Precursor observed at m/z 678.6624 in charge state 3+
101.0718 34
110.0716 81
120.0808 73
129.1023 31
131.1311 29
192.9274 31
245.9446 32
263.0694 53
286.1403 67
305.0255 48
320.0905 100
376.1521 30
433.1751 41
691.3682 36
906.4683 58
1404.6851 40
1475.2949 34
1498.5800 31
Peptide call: IGDM[Oxidation]IWTASHTNGSSAITR
Confidence: 0.60
Competing matches: -
Annotation: 691.3682 (y(7)+) | 906.4683 (y(9)+) | 286.1403 (b(3)+) | 433.1751 (b(4)+) | 320.0905 (int GDM[Oxidation]) | 376.1521 (int DM[Oxidation]I) | 110.0716 (immonium H)

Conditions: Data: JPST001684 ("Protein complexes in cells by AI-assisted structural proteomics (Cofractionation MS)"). Organism(s): Bacillus subtilis subsp. subtilis str. 168. Sample details: strain: 168. Proteolysis: trypsin. Data acquired on Q Exactive.